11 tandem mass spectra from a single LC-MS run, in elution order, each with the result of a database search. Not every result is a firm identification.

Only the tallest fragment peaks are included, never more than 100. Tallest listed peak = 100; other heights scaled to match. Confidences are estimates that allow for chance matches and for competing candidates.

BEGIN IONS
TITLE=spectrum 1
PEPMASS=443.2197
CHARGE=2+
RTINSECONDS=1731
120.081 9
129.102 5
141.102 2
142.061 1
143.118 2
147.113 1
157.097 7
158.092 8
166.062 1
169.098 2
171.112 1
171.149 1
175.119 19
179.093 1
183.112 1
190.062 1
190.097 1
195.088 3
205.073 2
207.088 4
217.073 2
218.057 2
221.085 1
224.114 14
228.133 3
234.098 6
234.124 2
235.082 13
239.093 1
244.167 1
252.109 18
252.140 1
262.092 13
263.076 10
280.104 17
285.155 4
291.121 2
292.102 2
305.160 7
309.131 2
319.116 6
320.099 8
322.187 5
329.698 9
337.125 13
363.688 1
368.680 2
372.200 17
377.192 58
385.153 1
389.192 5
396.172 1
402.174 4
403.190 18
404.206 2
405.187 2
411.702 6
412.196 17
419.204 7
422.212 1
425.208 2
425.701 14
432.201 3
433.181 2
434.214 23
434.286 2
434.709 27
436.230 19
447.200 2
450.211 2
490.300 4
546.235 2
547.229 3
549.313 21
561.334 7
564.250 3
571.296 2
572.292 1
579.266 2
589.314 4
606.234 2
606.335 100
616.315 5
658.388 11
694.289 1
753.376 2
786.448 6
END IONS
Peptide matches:
1) [Formyl]-NHGINFR | strong, 90%
Monoisotopic mass: 884.4253 Da
What each peak is:
- imm(F), 120.08
- GI-CO internal, 143.12
- y_1-NH3, 158.09
- GI internal, 171.11
- y_1, 175.12
- HG internal, 195.09
- IN internal, 228.13
- a_2, 252.11
- b_2-H2O, 262.09
- b_2-NH3, 263.08
- b_2, 280.10
- GIN internal, 285.16
- y_2-NH3, 305.16
- a_3, 309.13
- b_3-H2O, 319.12
- b_3-NH3, 320.10
- y_2, 322.19
- b_3, 337.13
- y_6-NH3^2+, 363.69
- y_6^2+, 372.20
- y_3-NH3, 419.20
- a_4, 422.21
- b_4-H2O, 432.20
- b_4-NH3, 433.18
- precursor-H2O^2+, 434.21
- precursor-NH3^2+, 434.71
- y_3, 436.23
- b_4, 450.21
- b_5-NH3, 547.23
- y_4, 549.31
- b_5, 564.25
- y_5-NH3, 589.31
- y_5, 606.34
- b_6-NH3, 694.29

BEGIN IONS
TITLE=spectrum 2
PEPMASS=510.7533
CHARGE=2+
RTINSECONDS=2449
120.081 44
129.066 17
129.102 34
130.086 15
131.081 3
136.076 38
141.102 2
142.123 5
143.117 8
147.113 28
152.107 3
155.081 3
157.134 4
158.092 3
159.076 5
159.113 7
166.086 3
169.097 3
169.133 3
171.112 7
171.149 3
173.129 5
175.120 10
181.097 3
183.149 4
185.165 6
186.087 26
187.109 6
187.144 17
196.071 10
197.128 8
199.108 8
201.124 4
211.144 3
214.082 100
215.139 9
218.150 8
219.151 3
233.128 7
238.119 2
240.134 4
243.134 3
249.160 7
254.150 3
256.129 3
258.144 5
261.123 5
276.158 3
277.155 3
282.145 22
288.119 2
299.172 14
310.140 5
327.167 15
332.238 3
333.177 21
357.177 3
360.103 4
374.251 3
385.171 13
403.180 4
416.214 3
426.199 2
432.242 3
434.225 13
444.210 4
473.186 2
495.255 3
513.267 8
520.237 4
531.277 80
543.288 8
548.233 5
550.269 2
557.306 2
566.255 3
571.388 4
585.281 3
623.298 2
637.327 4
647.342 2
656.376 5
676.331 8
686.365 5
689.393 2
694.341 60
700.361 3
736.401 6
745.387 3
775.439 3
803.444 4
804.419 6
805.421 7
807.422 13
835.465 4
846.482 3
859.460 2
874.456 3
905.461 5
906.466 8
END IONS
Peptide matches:
1) [Formyl]-GQIYPTGEK | strong, 85%
Monoisotopic mass: 1019.4924 Da
What each peak is:
- y_1-H2O, 129.10
- y_1-NH3, 130.09
- TG-CO internal, 131.08
- imm(Y), 136.08
- y_1, 147.11
- TG internal, 159.08
- PT-CO internal, 171.11
- PT-H2O internal, 181.10
- a_2, 186.09
- b_2-H2O, 196.07
- PT internal, 199.11
- b_2, 214.08
- YP-CO internal, 233.13
- PTG-H2O internal, 238.12
- IY-CO internal, 249.16
- PTG internal, 256.13
- y_2-H2O, 258.14
- YP internal, 261.12
- y_2, 276.16
- IY internal, 277.16
- TGE internal, 288.12
- a_3, 299.17
- b_3-NH3, 310.14
- b_3, 327.17
- y_3, 333.18
- PTGE internal, 385.17
- y_4-H2O, 416.21
- y_4, 434.23
- y_5-H2O, 513.27
- y_5, 531.28
- y_6-H2O, 676.33
- y_6, 694.34
- y_7, 807.42

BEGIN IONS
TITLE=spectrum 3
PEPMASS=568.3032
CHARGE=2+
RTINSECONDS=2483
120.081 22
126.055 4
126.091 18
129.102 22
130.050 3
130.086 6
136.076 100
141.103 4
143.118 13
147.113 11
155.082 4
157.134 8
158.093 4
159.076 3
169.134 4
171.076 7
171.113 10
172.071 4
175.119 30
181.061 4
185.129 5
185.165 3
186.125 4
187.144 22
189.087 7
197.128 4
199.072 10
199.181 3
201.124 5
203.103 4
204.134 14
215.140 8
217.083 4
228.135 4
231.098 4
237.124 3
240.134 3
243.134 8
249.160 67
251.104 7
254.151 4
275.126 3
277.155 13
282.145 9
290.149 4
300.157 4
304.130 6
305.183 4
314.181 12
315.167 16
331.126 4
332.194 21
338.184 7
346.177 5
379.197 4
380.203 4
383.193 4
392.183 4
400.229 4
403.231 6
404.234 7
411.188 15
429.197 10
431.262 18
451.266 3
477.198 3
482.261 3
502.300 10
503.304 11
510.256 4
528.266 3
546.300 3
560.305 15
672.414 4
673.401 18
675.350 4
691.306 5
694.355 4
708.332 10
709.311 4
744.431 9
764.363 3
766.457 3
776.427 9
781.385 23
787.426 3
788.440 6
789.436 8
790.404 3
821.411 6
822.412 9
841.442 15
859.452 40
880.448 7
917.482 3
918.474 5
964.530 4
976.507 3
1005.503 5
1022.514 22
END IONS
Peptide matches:
1) IYS[Formyl]ALEVQGK | strong, 90%
Monoisotopic mass: 1134.5921 Da
What each peak is:
- y_1-H2O, 129.10
- y_1-NH3, 130.09
- imm(Y), 136.08
- y_1, 147.11
- AL-CO internal, 157.13
- AL internal, 185.13
- y_2-H2O, 186.13
- y_2, 204.13
- LE-CO internal, 215.14
- VQ internal, 228.14
- LE internal, 243.13
- a_2, 249.16
- b_2, 277.16
- S[Formyl]AL-H2O internal, 282.15
- S[Formyl]AL internal, 300.16
- y_3-H2O, 314.18
- y_3-NH3, 315.17
- y_3, 332.19
- b_3, 392.18
- S[Formyl]ALE internal, 429.20
- y_4, 431.26
- y_5, 560.31
- y_7, 744.43
- y_8-H2O, 841.44
- y_8, 859.45
- y_9-NH3, 1005.50
- y_9, 1022.51

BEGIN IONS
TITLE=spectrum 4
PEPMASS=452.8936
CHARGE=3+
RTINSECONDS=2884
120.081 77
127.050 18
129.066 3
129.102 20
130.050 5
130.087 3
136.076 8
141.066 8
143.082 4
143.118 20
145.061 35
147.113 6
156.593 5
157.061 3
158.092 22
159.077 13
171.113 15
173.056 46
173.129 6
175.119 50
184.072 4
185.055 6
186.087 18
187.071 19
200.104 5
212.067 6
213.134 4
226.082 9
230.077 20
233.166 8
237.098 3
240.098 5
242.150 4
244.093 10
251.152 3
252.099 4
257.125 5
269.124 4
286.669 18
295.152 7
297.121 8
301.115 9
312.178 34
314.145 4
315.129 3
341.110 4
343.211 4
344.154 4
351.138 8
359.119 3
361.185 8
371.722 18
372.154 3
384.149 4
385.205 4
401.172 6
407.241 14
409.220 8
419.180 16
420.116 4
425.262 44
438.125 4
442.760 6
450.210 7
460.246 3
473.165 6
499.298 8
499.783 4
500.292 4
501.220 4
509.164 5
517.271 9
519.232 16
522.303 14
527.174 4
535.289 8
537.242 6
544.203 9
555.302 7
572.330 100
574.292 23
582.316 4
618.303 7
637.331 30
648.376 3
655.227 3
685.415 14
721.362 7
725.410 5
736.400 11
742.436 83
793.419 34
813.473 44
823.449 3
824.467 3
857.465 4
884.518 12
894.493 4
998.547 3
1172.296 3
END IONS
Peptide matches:
1) [Formyl]-AHGGVSVFGGVGER | strong, 90%
Monoisotopic mass: 1355.6582 Da
What each peak is:
- imm(F), 120.08
- y_1-NH3, 158.09
- y_1, 175.12
- b_2, 237.10
- b_6^2+, 269.12
- y_3-NH3, 344.15
- b_4, 351.14
- y_3, 361.19
- b_5, 450.21
- y_4, 460.25
- y_5, 517.27
- b_6-H2O, 519.23
- b_6, 537.24
- y_6, 574.29
- b_7-H2O, 618.30
- y_7, 721.36

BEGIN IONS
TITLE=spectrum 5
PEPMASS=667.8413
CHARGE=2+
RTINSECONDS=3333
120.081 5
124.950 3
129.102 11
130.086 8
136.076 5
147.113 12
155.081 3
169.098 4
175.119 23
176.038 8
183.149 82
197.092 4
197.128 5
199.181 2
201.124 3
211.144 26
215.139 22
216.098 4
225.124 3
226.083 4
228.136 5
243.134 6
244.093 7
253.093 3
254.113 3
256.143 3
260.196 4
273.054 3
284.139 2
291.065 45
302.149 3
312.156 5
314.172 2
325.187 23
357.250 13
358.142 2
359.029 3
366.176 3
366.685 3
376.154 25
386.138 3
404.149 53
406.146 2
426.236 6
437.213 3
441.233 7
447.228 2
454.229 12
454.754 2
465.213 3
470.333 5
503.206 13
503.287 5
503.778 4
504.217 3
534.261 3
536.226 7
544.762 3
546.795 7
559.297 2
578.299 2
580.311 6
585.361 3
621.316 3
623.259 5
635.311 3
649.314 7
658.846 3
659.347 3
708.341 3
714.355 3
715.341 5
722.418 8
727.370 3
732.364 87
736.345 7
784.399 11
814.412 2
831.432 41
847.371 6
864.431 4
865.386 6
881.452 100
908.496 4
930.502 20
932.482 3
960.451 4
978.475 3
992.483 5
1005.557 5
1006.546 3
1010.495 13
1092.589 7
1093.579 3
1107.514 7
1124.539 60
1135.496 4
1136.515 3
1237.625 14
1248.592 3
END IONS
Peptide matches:
1) PINEPGFYLER | very strong, 99%
Monoisotopic mass: 1333.6667 Da
What each peak is:
- imm(F), 120.08
- imm(Y), 136.08
- PG internal, 155.08
- y_1, 175.12
- a_2, 183.15
- b_2, 211.14
- LE-CO internal, 215.14
- NE-CO internal, 216.10
- LE-H2O internal, 225.12
- NE-H2O internal, 226.08
- IN internal, 228.14
- LE internal, 243.13
- NE internal, 244.09
- PGF internal, 302.15
- b_3, 325.19
- a_4, 426.24
- y_7^2+, 441.23
- b_4, 454.23
- PGFY internal, 465.21
- b_5-NH3, 534.26
- PGFYL internal, 578.30
- y_4, 580.31
- y_6, 784.40
- y_7-NH3, 864.43
- y_7, 881.45
- y_8-H2O, 992.48
- y_8, 1010.50
- y_9-NH3, 1107.51
- y_9, 1124.54
- y_10, 1237.63

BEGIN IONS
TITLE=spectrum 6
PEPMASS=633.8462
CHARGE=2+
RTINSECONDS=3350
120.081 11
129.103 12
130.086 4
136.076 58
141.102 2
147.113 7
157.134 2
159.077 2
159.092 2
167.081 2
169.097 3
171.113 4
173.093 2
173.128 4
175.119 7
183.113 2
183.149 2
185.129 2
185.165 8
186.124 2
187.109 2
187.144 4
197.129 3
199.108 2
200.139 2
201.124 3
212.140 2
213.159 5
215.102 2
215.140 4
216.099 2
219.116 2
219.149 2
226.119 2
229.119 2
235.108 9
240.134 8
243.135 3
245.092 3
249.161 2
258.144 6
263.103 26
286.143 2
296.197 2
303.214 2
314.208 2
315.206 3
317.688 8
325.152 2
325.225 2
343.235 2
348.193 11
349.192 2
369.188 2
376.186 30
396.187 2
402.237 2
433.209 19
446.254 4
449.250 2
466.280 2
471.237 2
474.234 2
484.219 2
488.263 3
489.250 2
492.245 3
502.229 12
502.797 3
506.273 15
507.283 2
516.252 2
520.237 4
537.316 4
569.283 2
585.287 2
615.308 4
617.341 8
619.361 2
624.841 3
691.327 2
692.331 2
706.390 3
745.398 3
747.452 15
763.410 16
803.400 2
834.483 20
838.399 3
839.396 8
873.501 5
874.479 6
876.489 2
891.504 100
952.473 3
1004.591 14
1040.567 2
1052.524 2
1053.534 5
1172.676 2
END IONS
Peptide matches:
1) [Formyl]-AYLGSLPAYRK | strong, 90%
Monoisotopic mass: 1265.6768 Da
What each peak is:
- y_1-H2O, 129.10
- y_1-NH3, 130.09
- imm(Y), 136.08
- PA-CO internal, 141.10
- y_1, 147.11
- PA internal, 169.10
- LG internal, 171.11
- SL-CO internal, 173.13
- SL-H2O internal, 183.11
- SL internal, 201.12
- a_2, 235.11
- LGS-H2O internal, 240.13
- b_2-H2O, 245.09
- LGS internal, 258.14
- b_2, 263.10
- y_2, 303.21
- y_5^2+, 317.69
- a_3, 348.19
- b_3, 376.19
- b_4, 433.21
- y_8^2+, 446.25
- y_3-NH3, 449.25
- y_3, 466.28
- PAYR internal, 488.26
- a_5, 492.25
- b_5-H2O, 502.23
- y_9^2+, 502.80
- b_5, 520.24
- y_4, 537.32
- b_6-H2O, 615.31
- y_5-NH3, 617.34
- precursor-H2O^2+, 624.84
- y_6, 747.45
- y_7, 834.48
- y_8-H2O, 873.50
- y_8-NH3, 874.48
- y_8, 891.50
- y_9, 1004.59

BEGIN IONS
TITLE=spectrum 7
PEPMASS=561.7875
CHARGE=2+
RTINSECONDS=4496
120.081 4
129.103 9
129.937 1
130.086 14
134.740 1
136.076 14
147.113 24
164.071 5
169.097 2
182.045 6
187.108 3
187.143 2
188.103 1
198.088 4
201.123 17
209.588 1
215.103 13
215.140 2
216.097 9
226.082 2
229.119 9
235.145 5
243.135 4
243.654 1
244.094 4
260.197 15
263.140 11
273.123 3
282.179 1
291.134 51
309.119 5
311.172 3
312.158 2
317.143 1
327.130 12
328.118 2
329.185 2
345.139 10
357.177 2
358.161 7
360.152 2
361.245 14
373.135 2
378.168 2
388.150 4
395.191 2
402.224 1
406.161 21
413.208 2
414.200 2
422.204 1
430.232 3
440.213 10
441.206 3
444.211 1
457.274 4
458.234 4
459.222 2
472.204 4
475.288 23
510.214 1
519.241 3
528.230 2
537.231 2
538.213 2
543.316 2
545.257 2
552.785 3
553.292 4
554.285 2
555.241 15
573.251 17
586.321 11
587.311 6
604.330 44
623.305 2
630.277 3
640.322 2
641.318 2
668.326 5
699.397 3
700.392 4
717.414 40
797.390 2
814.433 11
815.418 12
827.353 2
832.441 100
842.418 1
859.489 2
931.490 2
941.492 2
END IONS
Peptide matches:
1) [Formyl]-YVDLENTIK | weak, 40%
What each peak is:
- y_1-H2O, 129.10
- y_1-NH3, 130.09
- imm(Y), 136.08
- y_1, 147.11
- a_1, 164.07
- VD-CO internal, 187.11
- TI-CO internal, 187.14
- NT-CO internal, 188.10
- NT-H2O internal, 198.09
- DL-CO internal, 201.12
- VD internal, 215.10
- TI internal, 215.14
- NT internal, 216.10
- EN-H2O internal, 226.08
- DL internal, 229.12
- LE internal, 243.14
- EN internal, 244.09
- y_2, 260.20
- a_2, 263.14
- b_2-H2O, 273.12
- b_2, 291.13
- ENT-H2O internal, 327.13
- ENT internal, 345.14
- LEN internal, 357.18
- DLE internal, 358.16
- y_3, 361.25
- a_3, 378.17
- b_3-H2O, 388.15
- b_3, 406.16
- y_4-H2O, 457.27
- DLEN internal, 472.20
- y_4, 475.29
- b_4, 519.24
- precursor-H2O^2+, 552.79
- y_5-H2O, 586.32
- y_5, 604.33
- b_5-H2O, 630.28
- y_6-H2O, 699.40
- y_6-NH3, 700.39
- y_6, 717.41
- y_7-H2O, 814.43
- y_7-NH3, 815.42
- y_7, 832.44

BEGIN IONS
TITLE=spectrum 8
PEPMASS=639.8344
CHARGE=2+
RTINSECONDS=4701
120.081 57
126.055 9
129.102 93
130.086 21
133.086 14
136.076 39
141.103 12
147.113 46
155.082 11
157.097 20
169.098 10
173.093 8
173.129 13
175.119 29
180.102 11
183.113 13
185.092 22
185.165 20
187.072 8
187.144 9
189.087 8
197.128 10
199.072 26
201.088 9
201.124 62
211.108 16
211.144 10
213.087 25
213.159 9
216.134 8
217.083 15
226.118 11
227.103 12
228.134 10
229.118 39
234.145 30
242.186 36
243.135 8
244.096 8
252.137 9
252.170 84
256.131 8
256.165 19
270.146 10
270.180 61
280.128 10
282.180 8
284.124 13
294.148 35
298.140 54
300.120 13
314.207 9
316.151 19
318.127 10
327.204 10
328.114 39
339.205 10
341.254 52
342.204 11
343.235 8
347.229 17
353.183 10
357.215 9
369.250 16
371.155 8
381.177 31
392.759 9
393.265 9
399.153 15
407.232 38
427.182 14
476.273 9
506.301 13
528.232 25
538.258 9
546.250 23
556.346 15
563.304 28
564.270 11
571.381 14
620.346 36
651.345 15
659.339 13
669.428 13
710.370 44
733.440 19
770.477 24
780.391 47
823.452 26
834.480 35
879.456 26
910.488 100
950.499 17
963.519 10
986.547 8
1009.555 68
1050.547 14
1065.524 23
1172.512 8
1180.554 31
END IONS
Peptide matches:
1) [Formyl]-SISETINVLM[Oxidation]K | strong, 85%
Monoisotopic mass: 1277.6537 Da
What each peak is:
- y_1-H2O, 129.10
- y_1-NH3, 130.09
- y_1, 147.11
- a_2, 201.12
- b_2-H2O, 211.11
- b_2, 229.12
- y_2, 294.15
- b_3-H2O, 298.14
- SET-H2O internal, 300.12
- b_3, 316.15
- SET internal, 318.13
- INV internal, 327.20
- y_3-CH4SO, 343.24
- y_3, 407.23
- b_4-H2O, 427.18
- y_4, 506.30
- b_5-H2O, 528.23
- b_5, 546.25
- y_5-CH4SO, 556.35
- y_5, 620.35
- y_6-CH4SO, 669.43
- y_6, 733.44
- y_7-CH4SO, 770.48
- y_7, 834.48
- y_8, 963.52
- y_9-CH4SO, 986.55
- y_9, 1050.55

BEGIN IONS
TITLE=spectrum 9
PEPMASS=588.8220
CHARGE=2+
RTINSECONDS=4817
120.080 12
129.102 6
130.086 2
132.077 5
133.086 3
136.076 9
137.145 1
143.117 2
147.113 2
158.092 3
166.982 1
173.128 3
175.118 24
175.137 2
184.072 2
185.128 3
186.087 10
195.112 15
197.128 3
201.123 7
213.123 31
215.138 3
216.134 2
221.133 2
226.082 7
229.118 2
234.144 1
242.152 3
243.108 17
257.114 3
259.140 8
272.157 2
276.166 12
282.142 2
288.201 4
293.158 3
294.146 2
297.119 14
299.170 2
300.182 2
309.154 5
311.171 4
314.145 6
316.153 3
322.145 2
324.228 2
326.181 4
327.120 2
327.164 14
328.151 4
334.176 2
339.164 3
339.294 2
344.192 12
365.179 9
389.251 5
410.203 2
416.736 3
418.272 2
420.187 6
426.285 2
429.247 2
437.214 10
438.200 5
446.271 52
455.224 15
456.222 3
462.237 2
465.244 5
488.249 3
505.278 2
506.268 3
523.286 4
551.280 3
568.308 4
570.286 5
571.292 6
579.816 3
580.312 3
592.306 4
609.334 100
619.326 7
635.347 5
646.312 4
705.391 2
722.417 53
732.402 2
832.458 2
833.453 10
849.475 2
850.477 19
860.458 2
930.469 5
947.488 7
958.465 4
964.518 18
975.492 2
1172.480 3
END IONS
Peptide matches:
1) [Formyl]-IANQLYGLTR | moderate, 80%
What each peak is:
- imm(Y), 136.08
- y_1-NH3, 158.09
- y_1, 175.12
- a_2, 185.13
- AN internal, 186.09
- b_2-H2O, 195.11
- LT-H2O internal, 197.13
- b_2, 213.12
- LT internal, 215.14
- NQ internal, 243.11
- y_2-NH3, 259.14
- GLT internal, 272.16
- y_2, 276.17
- a_3, 299.17
- b_3-H2O, 309.15
- ANQ internal, 314.15
- b_3, 327.16
- LYG internal, 334.18
- y_3, 389.25
- y_7-H2O^2+, 416.74
- y_4-NH3, 429.25
- b_4-H2O, 437.21
- b_4-NH3, 438.20
- y_4, 446.27
- b_4, 455.22
- QLYG internal, 462.24
- b_5-NH3, 551.28
- b_5, 568.31
- precursor-H2O^2+, 579.82
- precursor-NH3^2+, 580.31
- y_5-NH3, 592.31
- y_5, 609.33
- y_6-NH3, 705.39
- y_6, 722.42
- y_7-H2O, 832.46
- y_7-NH3, 833.45
- y_7, 850.48
- y_8-NH3, 947.49
- y_8, 964.52

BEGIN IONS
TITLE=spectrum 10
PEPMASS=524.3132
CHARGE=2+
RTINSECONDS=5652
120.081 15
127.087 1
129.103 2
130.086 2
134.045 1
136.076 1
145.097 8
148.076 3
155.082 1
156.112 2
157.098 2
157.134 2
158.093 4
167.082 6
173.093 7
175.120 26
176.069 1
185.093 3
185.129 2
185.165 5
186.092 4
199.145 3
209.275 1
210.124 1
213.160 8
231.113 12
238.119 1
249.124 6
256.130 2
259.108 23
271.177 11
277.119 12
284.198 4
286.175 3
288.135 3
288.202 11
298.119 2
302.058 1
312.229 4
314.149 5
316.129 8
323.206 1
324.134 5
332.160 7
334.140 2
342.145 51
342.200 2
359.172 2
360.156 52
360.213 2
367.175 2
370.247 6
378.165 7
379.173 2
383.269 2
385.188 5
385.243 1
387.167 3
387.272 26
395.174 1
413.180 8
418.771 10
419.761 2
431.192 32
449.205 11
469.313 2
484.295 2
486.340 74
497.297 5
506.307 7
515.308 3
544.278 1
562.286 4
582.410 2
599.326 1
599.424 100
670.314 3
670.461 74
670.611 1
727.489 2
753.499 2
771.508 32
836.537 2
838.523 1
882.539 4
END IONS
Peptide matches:
1) [Formyl]-FTTAIVVLR | moderate, 75%
2) FT[Formyl]TAIVVLR | very weak, 15%
Localization is not certain.
What each peak is (first sequence):
- imm(F), 120.08
- TA-CO internal, 145.10
- a_1, 148.08
- TA-H2O internal, 155.08
- AI-CO internal, 157.13
- y_1-NH3, 158.09
- TA internal, 173.09
- y_1, 175.12
- b_1, 176.07
- AI internal, 185.13
- IV-CO internal, 185.17
- VV internal, 199.15
- IV internal, 213.16
- a_2, 249.12
- b_2-H2O, 259.11
- y_2-NH3, 271.18
- b_2, 277.12
- AIV internal, 284.20
- TAI internal, 286.18
- y_2, 288.20
- IVV internal, 312.23
- b_3-H2O, 360.16
- y_3-NH3, 370.25
- b_3, 378.17
- TAIV internal, 385.24
- y_3, 387.27
- b_4-H2O, 431.19
- b_4, 449.21
- y_4-NH3, 469.31
- y_4, 486.34
- precursor-H2O^2+, 515.31
- b_5-H2O, 544.28
- b_5, 562.29
- y_5, 599.42
- y_6, 670.46
- y_7-H2O, 753.50
- y_7, 771.51

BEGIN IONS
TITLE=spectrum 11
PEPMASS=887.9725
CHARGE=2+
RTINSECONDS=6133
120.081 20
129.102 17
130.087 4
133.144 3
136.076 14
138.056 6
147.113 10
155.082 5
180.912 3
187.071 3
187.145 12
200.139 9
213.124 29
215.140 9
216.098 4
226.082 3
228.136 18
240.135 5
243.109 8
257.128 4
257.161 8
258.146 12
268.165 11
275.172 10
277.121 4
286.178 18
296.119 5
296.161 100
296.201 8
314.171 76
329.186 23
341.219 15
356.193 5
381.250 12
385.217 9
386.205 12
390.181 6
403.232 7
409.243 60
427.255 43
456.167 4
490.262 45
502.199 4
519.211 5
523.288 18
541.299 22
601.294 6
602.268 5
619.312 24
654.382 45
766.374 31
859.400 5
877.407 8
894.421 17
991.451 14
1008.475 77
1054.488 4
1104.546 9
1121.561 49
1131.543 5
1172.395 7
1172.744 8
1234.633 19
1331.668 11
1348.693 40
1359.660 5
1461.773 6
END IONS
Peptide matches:
1) [Formyl]-IATINLINQFESQQK | strong, 90%
Monoisotopic mass: 1773.9261 Da
What each peak is:
- imm(F), 120.08
- y_1-H2O, 129.10
- y_1-NH3, 130.09
- y_1, 147.11
- TI-CO internal, 187.15
- IN-CO internal, 200.14
- b_2, 213.12
- TI internal, 215.14
- SQ internal, 216.10
- IN internal, 228.14
- NQ internal, 243.11
- y_2-H2O, 257.16
- y_2-NH3, 258.15
- y_2, 275.17
- FE internal, 277.12
- a_3, 286.18
- b_3-H2O, 296.16
- b_3, 314.17
- INL internal, 341.22
- INQ internal, 356.19
- y_3-H2O, 385.22
- y_3-NH3, 386.21
- y_3, 403.23
- b_4-H2O, 409.24
- b_4, 427.26
- y_4, 490.26
- b_5-H2O, 523.29
- b_5, 541.30
- y_5-H2O, 601.29
- y_5, 619.31
- b_6, 654.38
- y_6, 766.37
- y_7-NH3, 877.41
- y_8-NH3, 991.45
- y_8, 1008.48
- y_9, 1121.56
- y_10, 1234.63
- y_11-NH3, 1331.67
- y_11, 1348.69
- y_12, 1461.77

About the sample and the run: The study surveys histone post-translational modifications across brown algae and an outgroup to trace chromatin evolution. Histones from fertile gametophytes of several species were profiled by mass spectrometry to identify modifications, alongside ChIP-seq and RNA-seq. The proteins underwent trypsin digestion. Peptides were fragmented with HCD.